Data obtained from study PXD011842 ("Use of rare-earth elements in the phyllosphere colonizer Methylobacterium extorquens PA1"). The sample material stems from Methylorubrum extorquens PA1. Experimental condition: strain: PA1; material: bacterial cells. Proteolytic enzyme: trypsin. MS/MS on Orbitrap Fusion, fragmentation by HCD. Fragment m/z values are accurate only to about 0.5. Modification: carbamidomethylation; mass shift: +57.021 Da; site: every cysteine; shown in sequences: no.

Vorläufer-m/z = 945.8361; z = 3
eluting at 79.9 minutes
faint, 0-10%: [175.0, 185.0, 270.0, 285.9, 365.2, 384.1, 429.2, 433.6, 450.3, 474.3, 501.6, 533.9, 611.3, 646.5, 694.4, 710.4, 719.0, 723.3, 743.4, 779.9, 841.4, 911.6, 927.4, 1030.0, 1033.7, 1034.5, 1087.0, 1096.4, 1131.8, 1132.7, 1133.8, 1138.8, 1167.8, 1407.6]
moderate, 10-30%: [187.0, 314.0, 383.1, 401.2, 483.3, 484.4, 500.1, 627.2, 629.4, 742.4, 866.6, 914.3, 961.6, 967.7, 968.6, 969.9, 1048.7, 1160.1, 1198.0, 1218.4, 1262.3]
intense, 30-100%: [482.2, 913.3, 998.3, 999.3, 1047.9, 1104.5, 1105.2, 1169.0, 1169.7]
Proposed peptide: [+27.9949]-VGESVEIVGIRPTTTTTVTGVEMFRK
Confidence: strong, 85%
Could also be: n/a
Elemental formula: C123H207N33O41S
Error: +0.6 ppm
Explained intensity: 63%
Cleavages seen: 14 of 25
Neutral mass: 2834.486 Da
Residues the ladder does not order: V1-G2, R11-T17, G20-V21, E22-M23, F24-K26
Labelled peaks: y21++ = 1169.0, y18++ = 998.3, y19++ = 1047.9, y16++ = 913.3, b5-H2O = 482.2, y20++ = 1104.5, b4-H2O = 383.1, y8 = 967.7, y17++ = 969.9, b4 = 401.2, b5 = 500.1, b6 = 629.4, b7 = 742.4, y22++ = 1218.4, y8++ = 484.4, b3 = 314.0, b5-H2O M+1 = 483.3, y8 M+1 = 968.6, y7 = 866.6, y5 = 710.4, y10 or b11 = 1167.8, y9++ = 533.9, b7 M+1 = 743.4, b6-H2O = 611.3, b8 = 841.4, b2 = 185.0, y3 = 450.3, b4-H2O M+1 = 384.1